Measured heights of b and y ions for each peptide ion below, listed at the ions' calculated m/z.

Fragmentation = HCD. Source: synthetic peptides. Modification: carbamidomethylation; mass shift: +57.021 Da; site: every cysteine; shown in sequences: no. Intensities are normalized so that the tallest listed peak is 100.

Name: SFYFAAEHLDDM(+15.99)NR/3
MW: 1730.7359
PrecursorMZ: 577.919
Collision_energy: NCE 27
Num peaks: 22
175.119 1 y1
235.108 33 b2
289.162 1 y2
398.171 8 b3
436.197 5 y3
458.701 8 y7 2+
523.222 4 y8 2+
545.239 1 b4
551.224 4 y4
558.741 14 y9 2+
594.259 45 y10 2+
616.277 1 b5
666.251 8 y5
667.793 62 y11 2+
749.325 100 y12 2+
779.319 7 b13 2+
779.335 7 y6
822.859 1 y13 2+
916.394 6 y7
1045.437 2 y8
1116.474 1 y9
1187.511 2 y10

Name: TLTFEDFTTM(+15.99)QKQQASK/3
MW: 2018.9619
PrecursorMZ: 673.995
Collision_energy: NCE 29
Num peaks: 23
147.113 8 y1
215.139 47 b2
234.145 9 y2
305.182 5 y3
316.187 9 b3
433.241 3 y4
482.748 1 y8 2+
533.271 3 y9 2+
561.299 6 y5
583.795 6 y10 2+
657.330 17 y11 2+
689.394 4 y6
714.843 24 y12 2+
779.364 53 y13 2+
817.453 4 y7
852.898 39 y14 2+
903.422 100 y15 2+
959.964 2 y16 2+
964.488 3 y8
1065.536 7 y9
1166.583 7 y10
1313.652 3 y11
1428.679 2 y12

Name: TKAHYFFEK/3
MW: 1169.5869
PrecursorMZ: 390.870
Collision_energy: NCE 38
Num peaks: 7
147.113 100 y1
276.155 28 y2
423.224 39 y3
435.711 10 y6 2+
438.246 18 b4
570.292 17 y4
733.356 15 y5

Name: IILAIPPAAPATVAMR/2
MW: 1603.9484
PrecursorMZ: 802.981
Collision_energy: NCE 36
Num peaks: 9
175.119 25 y1
227.175 34 b2
340.259 29 b3
411.297 22 b4
492.768 4 y10 2+
541.295 20 y11 2+
745.403 13 y7
984.530 16 y10
1081.582 100 y11

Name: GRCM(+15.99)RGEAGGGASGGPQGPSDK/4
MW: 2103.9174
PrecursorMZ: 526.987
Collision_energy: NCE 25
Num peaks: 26
262.140 3 y2
364.682 73 y7 2+
392.838 4 b12 3+
393.193 23 y8 2+
421.704 7 y9 2+
421.849 5 b13 3+
446.225 11 y4
459.863 7 b15 3+
465.220 10 y10 2+
503.246 48 y5
524.724 3 b10 2+
534.900 5 b17 3+
553.235 22 b11 2+
553.907 11 b18 3+
588.753 62 b12 2+
615.269 3 b20 3+
631.305 12 y6
632.269 25 b13 2+
660.780 35 b14 2+
689.291 100 b15 2+
728.357 28 y7
785.379 9 y8
801.847 4 b17 2+
830.357 2 b18 2+
842.400 12 y9
929.432 3 y10

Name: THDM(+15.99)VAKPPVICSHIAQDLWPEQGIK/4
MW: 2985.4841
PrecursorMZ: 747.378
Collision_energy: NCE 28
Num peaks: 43
147.113 8 y1
239.114 31 b2
317.218 5 y3
336.190 7 y6 2+
354.141 8 b3
445.277 9 y4
448.718 14 b8 2+
485.771 2 y8 2+
501.176 9 b4
530.590 12 b14 3+
546.779 5 b10 2+
568.285 4 b15 3+
574.320 6 y5
591.964 5 b16 3+
600.245 17 b5
634.650 7 b17 3+
671.282 13 b6
671.372 100 y6
672.992 46 b18 3+
710.687 6 b19 3+
726.852 6 b13 2+
730.045 21 y19 3+
772.714 3 b20 3+
795.382 13 b14 2+
799.377 13 b7
811.420 3 y14 2+
851.924 3 b15 2+
857.452 31 y7
878.457 4 y23 3+
887.442 6 b16 2+
891.436 4 y15 2+
916.800 4 y24 3+
947.978 3 y16 2+
951.472 4 b17 2+
970.536 11 y8
1008.985 14 b18 2+
1046.038 12 y18 2+
1065.527 16 b19 2+
1085.563 14 y9
1094.565 19 y19 2+
1158.567 4 b20 2+
1213.621 8 y10
1284.658 13 y11

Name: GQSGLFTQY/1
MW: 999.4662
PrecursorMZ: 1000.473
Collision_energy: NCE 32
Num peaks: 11
182.081 8 y1
186.087 61 b2
273.119 45 b3
310.140 100 y2
330.141 29 b4
411.187 61 y3
443.225 88 b5
558.256 34 y4
590.293 45 b6
691.341 35 b7
819.400 13 b8

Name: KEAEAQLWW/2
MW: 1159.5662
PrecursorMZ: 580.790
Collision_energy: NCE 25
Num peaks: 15
205.097 63 y1
258.145 1 b2
329.164 2 b6 2+
385.706 3 b7 2+
391.176 31 y2
458.225 4 b4
478.745 11 b8 2+
504.261 3 y3
529.262 4 b5
632.319 2 y4
657.320 19 b6
703.356 1 y5
770.404 90 b7
903.436 1 y7
956.484 100 b8

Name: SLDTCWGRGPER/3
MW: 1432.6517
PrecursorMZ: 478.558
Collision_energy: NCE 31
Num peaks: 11
175.119 6 y1
201.123 8 b2
316.150 1 b3
336.183 2 y6 2+
401.214 1 y3
429.222 4 y7 2+
458.236 3 y4
509.238 7 y8 2+
559.762 36 y9 2+
617.275 100 y10 2+
673.817 5 y11 2+